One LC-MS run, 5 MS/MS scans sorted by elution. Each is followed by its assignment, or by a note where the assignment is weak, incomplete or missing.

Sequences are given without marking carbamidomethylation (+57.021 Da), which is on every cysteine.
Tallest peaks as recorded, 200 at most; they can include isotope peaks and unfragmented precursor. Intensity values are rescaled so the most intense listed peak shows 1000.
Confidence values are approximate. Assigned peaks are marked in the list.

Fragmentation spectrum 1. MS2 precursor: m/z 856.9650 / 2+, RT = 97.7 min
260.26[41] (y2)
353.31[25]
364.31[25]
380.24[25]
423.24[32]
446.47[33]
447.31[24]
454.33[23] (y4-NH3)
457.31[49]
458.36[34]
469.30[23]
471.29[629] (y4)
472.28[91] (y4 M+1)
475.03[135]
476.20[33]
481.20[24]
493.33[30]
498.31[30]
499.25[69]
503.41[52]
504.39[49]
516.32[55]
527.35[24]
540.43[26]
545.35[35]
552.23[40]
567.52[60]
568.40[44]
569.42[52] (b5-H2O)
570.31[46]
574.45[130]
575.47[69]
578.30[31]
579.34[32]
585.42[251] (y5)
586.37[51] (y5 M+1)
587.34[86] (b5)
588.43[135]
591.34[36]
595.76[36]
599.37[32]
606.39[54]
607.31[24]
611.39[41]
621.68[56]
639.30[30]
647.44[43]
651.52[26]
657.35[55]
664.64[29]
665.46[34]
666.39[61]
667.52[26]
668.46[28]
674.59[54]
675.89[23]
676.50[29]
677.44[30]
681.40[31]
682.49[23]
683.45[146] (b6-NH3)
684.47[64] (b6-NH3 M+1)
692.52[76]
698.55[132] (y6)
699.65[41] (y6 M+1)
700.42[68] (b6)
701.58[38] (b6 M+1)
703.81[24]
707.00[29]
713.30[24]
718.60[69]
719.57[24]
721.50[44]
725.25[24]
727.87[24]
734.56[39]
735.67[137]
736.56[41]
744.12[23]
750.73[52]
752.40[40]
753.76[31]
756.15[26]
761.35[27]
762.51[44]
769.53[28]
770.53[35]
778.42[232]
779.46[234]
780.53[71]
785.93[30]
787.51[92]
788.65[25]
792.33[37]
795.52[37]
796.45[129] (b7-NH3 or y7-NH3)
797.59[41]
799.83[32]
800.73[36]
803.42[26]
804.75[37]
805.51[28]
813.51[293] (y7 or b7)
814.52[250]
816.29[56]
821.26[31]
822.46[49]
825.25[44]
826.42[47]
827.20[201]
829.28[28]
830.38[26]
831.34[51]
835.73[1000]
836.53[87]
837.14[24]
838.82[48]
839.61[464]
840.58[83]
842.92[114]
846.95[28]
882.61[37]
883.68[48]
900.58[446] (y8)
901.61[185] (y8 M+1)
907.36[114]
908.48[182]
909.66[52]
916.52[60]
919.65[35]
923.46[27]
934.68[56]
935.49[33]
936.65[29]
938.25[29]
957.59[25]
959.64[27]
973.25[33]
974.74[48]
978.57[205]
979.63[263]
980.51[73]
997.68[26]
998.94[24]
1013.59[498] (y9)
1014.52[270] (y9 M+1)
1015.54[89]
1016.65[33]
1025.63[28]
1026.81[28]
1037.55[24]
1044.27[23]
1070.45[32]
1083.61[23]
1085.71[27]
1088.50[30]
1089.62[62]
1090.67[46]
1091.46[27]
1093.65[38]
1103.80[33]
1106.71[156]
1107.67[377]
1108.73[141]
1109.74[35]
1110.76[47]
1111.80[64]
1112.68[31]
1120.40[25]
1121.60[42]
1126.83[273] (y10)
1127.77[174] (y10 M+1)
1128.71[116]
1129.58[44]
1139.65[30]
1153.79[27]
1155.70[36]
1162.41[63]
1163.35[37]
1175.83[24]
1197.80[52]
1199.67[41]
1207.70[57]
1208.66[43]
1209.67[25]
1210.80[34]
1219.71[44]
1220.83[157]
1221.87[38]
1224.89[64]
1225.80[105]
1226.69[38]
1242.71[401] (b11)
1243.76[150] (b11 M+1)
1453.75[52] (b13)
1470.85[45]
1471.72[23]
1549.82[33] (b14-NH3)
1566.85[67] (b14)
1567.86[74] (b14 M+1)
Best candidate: VDNSK(+43.01)ILSDLNPNIK (confidence 75%); (+43.01)-VDNSKILSDLNPNIK (confidence 15%)
The fragments leave the site open.

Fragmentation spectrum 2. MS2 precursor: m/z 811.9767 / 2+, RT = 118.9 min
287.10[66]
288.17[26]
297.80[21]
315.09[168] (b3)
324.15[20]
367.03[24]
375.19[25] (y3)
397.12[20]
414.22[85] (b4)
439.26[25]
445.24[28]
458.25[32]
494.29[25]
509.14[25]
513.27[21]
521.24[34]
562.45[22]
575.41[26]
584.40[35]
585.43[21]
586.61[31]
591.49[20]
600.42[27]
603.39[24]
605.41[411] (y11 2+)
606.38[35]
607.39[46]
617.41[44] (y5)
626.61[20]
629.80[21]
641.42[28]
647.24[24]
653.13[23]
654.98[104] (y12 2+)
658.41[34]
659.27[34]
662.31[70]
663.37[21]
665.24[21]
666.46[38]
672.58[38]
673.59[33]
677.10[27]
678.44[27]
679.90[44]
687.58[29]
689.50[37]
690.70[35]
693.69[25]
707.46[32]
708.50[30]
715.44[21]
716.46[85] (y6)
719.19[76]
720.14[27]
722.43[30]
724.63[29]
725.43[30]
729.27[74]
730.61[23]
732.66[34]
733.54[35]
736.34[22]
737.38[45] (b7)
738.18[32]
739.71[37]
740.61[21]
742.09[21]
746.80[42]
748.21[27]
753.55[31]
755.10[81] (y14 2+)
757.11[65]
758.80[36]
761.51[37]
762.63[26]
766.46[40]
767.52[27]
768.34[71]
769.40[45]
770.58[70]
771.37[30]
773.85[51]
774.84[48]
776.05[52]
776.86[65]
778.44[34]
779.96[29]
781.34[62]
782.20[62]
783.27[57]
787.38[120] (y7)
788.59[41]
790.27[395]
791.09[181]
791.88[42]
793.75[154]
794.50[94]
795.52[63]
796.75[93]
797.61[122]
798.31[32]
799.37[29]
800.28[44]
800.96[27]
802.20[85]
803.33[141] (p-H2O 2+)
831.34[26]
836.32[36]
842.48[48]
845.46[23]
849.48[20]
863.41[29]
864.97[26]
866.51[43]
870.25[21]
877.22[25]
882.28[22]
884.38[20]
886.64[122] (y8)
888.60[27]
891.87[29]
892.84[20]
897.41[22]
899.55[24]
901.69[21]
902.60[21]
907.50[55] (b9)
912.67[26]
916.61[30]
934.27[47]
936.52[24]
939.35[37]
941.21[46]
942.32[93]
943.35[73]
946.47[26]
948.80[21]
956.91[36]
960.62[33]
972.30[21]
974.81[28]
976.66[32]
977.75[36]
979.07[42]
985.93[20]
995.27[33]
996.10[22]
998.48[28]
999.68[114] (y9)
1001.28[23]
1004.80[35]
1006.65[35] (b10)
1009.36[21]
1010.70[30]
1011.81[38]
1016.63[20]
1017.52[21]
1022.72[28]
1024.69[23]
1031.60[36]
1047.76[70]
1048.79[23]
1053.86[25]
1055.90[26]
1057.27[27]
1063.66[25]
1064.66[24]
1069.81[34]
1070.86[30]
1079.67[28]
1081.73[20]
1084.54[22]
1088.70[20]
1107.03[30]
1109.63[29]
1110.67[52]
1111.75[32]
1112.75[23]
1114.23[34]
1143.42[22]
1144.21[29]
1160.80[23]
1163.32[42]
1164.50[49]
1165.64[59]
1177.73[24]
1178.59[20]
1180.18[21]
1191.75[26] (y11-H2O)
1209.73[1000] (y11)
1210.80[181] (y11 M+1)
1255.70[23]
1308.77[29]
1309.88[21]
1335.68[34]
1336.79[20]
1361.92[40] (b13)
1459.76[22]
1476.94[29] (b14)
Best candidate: (+43.01)-AAEVPIIVAVNKIDK (confidence 85%); something unlisted (confidence 15%)
Chemical formula: C73H127N19O22; Calculated mass: 1621.9403 Da; Backbone bonds with an ion: 11 of 14; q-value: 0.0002; Order taken from the database: A2-E3, P5-I6, N11-K12

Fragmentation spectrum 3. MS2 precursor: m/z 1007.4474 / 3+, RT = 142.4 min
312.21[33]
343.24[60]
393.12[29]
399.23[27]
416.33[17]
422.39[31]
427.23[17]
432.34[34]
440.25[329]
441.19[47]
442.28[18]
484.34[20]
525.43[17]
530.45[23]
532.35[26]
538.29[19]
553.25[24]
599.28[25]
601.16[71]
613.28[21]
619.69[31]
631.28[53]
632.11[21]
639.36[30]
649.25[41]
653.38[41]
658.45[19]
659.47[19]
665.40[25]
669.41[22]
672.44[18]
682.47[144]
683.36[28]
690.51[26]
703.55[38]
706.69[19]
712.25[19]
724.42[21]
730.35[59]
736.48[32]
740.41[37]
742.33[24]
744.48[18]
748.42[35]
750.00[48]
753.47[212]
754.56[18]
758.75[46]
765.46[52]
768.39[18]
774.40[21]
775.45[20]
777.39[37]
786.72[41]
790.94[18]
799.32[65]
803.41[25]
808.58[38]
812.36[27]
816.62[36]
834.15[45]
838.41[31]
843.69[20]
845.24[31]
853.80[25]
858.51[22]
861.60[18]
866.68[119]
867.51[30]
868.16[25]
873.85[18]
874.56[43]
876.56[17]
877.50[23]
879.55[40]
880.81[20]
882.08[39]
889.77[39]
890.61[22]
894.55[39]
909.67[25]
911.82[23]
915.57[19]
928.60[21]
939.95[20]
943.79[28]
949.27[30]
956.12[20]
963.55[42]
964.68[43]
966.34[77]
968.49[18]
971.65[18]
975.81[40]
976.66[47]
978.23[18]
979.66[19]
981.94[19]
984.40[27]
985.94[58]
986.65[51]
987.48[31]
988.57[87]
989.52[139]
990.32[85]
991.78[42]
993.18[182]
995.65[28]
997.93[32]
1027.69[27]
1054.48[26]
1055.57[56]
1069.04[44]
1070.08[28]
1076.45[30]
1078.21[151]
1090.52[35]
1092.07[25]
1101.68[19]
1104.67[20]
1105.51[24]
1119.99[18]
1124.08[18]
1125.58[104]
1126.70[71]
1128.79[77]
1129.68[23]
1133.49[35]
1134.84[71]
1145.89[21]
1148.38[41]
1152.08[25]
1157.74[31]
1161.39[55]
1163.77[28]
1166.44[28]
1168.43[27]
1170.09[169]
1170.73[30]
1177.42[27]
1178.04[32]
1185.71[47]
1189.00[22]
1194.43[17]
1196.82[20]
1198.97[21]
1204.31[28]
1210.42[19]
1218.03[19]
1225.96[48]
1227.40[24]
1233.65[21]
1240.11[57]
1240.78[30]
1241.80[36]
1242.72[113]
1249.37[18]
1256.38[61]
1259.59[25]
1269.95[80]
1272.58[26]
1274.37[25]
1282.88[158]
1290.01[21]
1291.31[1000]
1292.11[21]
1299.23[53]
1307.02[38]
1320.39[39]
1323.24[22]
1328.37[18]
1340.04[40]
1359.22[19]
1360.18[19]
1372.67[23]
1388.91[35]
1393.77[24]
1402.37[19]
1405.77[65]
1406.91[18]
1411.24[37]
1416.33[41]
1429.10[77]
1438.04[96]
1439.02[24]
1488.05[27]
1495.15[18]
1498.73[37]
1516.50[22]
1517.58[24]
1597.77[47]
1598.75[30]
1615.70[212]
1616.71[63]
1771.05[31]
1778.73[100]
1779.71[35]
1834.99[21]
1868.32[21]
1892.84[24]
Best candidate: no confident match

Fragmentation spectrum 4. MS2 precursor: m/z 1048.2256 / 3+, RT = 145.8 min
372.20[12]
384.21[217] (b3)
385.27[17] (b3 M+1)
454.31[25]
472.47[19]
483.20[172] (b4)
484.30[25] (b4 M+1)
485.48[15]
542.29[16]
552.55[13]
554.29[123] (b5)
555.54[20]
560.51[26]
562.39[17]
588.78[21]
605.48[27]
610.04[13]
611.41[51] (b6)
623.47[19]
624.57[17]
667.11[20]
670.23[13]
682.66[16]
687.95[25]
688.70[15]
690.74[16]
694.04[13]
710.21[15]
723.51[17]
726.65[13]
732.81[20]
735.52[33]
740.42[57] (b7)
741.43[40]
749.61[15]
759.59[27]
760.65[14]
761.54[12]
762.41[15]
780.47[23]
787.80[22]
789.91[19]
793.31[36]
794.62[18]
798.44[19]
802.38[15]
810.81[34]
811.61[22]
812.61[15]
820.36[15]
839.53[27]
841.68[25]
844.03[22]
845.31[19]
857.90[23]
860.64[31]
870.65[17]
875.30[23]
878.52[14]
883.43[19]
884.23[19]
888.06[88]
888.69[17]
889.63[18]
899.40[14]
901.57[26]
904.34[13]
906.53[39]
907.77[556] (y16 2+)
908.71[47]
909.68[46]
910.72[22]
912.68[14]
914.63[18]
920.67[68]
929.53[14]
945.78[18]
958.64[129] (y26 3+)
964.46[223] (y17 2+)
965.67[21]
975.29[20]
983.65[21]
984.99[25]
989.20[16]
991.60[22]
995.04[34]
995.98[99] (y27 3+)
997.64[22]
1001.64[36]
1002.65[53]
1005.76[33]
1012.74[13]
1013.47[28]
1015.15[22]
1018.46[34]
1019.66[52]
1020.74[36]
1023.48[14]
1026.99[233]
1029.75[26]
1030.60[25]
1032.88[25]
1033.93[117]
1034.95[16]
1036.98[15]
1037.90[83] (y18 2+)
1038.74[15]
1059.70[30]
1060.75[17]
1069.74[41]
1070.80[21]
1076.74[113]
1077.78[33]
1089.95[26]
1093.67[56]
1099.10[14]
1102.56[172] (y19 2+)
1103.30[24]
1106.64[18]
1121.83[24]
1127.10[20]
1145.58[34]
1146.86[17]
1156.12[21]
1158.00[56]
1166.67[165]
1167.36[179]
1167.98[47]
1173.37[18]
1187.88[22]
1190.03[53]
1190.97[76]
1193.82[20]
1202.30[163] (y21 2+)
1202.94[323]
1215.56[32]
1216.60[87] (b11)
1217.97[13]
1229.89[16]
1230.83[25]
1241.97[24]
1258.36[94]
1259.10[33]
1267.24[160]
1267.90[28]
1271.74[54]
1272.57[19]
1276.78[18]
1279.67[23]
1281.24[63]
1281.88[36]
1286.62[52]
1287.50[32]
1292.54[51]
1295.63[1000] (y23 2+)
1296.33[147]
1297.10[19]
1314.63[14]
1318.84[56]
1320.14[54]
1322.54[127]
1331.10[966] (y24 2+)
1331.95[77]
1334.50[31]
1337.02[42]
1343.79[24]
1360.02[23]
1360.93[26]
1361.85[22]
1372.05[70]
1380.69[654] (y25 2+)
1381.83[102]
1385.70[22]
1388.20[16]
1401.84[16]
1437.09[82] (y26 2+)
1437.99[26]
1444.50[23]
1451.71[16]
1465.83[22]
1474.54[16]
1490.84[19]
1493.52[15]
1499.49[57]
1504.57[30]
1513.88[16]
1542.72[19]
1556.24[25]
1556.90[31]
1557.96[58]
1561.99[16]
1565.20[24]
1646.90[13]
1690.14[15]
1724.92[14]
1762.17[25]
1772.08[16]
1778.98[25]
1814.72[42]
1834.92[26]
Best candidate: (+43.01)-NIIVAGEAEEFLPLEDLHAEPVKLPEVK (confidence 40%); something unlisted (confidence 60%)

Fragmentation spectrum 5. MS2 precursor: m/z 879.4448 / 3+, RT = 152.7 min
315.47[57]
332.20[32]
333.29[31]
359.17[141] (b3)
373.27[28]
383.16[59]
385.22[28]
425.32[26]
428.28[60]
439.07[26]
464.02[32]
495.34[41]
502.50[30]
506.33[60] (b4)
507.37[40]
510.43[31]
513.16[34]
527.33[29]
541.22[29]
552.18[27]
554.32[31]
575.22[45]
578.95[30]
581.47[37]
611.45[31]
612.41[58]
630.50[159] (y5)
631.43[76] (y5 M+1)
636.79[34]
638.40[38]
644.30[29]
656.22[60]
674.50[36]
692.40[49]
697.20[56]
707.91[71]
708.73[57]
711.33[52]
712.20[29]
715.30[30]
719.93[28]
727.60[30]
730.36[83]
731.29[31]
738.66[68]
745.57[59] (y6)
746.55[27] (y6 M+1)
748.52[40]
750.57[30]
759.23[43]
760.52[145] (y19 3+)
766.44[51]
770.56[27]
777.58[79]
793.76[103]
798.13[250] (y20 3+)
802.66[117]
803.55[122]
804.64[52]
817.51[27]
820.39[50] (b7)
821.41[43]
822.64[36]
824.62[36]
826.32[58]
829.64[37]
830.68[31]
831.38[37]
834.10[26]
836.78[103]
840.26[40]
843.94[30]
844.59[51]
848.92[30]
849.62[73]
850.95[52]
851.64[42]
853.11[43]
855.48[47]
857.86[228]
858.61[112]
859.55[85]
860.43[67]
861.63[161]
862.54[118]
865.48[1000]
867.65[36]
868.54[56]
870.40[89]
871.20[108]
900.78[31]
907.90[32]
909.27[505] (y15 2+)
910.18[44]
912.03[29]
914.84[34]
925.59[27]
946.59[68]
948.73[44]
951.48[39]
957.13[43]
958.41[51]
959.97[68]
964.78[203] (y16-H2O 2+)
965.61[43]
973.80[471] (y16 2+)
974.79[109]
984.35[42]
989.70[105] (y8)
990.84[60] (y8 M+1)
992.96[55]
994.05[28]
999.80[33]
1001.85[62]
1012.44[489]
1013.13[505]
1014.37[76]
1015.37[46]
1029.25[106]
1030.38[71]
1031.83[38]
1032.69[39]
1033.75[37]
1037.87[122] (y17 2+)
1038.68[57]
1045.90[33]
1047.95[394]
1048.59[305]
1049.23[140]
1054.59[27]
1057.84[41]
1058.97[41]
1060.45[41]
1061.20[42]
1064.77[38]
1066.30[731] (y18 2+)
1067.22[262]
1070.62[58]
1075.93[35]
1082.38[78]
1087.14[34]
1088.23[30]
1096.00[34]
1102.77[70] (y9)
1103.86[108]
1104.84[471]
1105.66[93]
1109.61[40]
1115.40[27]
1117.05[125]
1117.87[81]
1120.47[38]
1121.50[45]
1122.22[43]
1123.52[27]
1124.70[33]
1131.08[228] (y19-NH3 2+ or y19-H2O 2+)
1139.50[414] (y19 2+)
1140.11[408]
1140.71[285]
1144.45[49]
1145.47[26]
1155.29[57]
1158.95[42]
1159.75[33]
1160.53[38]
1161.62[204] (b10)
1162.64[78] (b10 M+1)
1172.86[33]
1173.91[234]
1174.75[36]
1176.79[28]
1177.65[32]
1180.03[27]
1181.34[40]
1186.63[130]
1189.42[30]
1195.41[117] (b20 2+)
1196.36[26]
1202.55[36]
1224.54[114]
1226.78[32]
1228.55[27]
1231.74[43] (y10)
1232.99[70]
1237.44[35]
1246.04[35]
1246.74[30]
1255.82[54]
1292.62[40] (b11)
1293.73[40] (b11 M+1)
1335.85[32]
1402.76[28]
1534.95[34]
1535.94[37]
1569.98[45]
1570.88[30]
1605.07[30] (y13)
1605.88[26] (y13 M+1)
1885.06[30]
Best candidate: (+43.01)-SDIFGKEPDEMLELIMDRIITK (confidence 85%); something unlisted (confidence 15%)
Chemical formula: C115H190N28O38S2; Calculated mass: 2635.3237 Da; Backbone bonds with an ion: 15 of 21; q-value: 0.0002; Order taken from the database: S1-D2, P8-D9, I15-M16, R18-I20, T21-K22

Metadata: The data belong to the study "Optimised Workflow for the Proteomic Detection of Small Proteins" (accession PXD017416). The sample originates from Bacillus subtilis subsp. subtilis str. 168. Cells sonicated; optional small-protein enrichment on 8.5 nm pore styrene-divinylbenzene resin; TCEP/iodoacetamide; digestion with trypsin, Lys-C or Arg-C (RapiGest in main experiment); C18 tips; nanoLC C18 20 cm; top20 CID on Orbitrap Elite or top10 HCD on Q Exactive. Experimental condition: strain: 168 trp+; material: cells; extract: Lys-C digest; method: LTQ Orbitrap Elite, CID. The digest was prepared with trypsin. The experiment used CID for fragmentation. Fragments were measured at unit resolution, so match them within 0.5 m/z.